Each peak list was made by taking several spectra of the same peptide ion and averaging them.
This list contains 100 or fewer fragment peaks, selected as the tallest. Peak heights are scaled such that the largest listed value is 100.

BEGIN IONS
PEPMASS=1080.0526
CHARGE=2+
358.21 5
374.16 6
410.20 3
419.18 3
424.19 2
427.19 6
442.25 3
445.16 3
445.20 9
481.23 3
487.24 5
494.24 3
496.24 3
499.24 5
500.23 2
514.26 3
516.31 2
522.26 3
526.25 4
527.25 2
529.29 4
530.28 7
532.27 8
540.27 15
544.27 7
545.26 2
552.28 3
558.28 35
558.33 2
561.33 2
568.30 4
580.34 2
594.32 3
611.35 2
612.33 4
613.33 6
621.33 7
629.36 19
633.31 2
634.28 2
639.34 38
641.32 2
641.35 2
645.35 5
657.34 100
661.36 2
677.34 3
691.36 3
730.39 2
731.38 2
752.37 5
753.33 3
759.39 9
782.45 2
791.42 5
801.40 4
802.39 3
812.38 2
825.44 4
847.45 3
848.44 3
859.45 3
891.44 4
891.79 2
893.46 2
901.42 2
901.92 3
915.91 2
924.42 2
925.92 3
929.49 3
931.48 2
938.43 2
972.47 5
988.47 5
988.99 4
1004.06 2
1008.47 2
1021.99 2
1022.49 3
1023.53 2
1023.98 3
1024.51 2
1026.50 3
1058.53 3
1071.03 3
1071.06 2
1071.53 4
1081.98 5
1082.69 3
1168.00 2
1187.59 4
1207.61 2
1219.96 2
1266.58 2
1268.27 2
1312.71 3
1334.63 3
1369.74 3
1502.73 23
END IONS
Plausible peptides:
1. AGSGTALVPAFEEAVNILDER [very strong, 99%]
Elemental formula: C94H151N25O33; Calculated mass: 2158.0906 Da; Bond coverage: 13 of 20; Residues the ladder does not order: A1-S3, G4-T5, P9-A10, A14-V15, D19-R21
Fragment ions:
* 419.18 = y3+
* 532.27 = y4+
* 645.35 = y5+
* 759.39 = y6+
* 929.49 = y8+
* 1058.53 = y9+
* 1187.59 = y10+
* 1334.63 = y11+
* 1502.73 = y13+
* 801.40 = y14++
* 893.46 = y16++
* 972.47 = y18++
* 374.16 = b5+
* 445.20 = b6+
* 558.28 = b7+
* 657.34 = b8+
* 825.44 = b10+
* 514.26 = y4-H2O+
* 427.19 = b6-H2O+
* 540.27 = b7-H2O+
* 639.34 = b8-H2O+
* 530.28 = a7+
* 629.36 = a8+
* 1071.03 = precursor-H2O++
* 1071.53 = precursor-NH3++

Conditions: Taxonomy: Zea mays. Ion dissociation was performed by CID.